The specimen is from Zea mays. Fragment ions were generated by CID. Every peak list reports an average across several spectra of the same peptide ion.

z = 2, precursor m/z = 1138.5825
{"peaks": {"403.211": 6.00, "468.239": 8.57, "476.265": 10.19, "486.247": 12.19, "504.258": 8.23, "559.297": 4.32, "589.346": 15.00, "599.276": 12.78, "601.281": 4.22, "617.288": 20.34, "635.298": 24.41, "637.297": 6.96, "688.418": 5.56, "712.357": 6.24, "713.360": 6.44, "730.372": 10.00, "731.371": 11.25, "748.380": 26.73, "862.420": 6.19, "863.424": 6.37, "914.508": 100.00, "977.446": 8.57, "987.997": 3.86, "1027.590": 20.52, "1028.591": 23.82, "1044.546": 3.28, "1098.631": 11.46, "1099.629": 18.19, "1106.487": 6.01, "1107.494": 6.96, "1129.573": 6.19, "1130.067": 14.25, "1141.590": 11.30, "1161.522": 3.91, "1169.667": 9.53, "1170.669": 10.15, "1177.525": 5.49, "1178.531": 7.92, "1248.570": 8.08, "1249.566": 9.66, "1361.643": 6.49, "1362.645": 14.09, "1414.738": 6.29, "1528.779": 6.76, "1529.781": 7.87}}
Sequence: STLTTMIN[+0.9840]DEAAIPEVIETVK
P(correct): 0.99
PTMs: deamidation on N8
Molecular formula: C98H166N22O37S
Monoisotopic mass: 2275.1505 Da
Stretches of unproven order: S1-T2, D9-E10, P14-E15, E18-K21
Interpreted peaks:
mz,ion
914.508,y8
748.380,b7
635.298,b6
1028.591,y9 iso1
1027.590,y9
617.288,b6-H2O
589.346,y5
1130.067,p-NH3²⁺
1362.645,b13
486.247,b5-H2O
1098.631,y10
476.265,y4
1170.669,y11 iso1
730.372,b7-H2O
1249.566,b12
1169.667,y11
504.258,b5
1178.531,b11
1529.781,y14 iso1
1107.494,b10
1528.779,y14
863.424,b8
1129.573,p-H2O²⁺
403.211,b4
688.418,y6
1161.522,b11-NH3
987.997,y18²⁺
1044.546,y19²⁺